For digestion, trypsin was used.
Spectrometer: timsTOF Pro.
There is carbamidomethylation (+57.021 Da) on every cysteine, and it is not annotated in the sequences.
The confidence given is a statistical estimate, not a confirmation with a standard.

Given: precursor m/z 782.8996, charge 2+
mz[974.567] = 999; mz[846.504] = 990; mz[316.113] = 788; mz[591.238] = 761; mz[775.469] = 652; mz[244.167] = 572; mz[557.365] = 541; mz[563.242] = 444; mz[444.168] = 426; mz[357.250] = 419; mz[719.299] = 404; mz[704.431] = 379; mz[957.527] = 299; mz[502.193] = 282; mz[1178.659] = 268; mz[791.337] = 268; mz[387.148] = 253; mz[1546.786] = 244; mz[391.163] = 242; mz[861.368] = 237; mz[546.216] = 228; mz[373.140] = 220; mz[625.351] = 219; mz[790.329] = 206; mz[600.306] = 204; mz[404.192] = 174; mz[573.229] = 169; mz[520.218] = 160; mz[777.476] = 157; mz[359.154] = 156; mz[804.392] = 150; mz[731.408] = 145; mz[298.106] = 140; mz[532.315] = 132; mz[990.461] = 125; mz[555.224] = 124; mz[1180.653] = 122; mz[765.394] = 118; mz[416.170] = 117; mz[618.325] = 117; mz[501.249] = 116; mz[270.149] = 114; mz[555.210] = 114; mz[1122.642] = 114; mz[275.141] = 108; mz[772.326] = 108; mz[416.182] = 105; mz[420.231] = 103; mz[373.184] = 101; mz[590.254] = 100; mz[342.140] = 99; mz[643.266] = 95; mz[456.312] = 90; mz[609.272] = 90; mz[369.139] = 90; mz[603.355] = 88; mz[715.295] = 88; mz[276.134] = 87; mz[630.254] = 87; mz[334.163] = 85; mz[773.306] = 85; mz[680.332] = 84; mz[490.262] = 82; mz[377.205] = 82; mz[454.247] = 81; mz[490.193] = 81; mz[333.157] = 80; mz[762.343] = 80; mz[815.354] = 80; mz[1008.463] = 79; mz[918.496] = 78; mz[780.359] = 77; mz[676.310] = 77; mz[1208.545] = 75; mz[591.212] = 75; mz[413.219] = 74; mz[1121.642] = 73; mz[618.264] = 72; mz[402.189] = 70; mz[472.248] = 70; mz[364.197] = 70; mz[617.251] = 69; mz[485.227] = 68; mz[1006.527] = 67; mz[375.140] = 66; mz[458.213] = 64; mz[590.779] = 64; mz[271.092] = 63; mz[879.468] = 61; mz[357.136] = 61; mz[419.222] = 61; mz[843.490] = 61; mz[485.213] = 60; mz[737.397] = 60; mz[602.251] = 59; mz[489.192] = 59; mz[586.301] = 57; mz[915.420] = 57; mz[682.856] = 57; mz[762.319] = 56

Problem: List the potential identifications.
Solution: AEDAGFQAAFTVIPK
Reliability: confident

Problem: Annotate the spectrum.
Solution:
mz,ion
244.167,y2
276.134,int. FQ
298.106,b3-H2O
316.113,b3
333.157,int. GFQ
357.250,y3
359.154,a4
369.139,b4-H2O
387.148,b4
391.163,int. DAGF
404.192,int. AGFQ
444.168,b5
456.312,y4
557.365,y5
563.242,a6
573.229,b6-H2O
591.238,b6
625.351,y12^2+
682.856,y13^2+
704.431,y6
719.299,b7
762.343,a8
772.326,b8-H2O
773.306,b8-NH3
775.469,y7
790.329,b8
846.504,y8
861.368,b9
957.527,y9-NH3
974.567,y9
1121.642,y10
1178.659,y11
1208.545,b12

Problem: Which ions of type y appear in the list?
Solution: y2, y3, y4, y5, y6, y7, y8, y9, y10, y11, y12 and y13.

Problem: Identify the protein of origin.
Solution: Polysaccharide deacetylase (Amuc_1616, B2ULZ2), residues 312 to 326.

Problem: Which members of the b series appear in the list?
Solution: b3, b4, b5, b6, b7, b8, b9 and b12.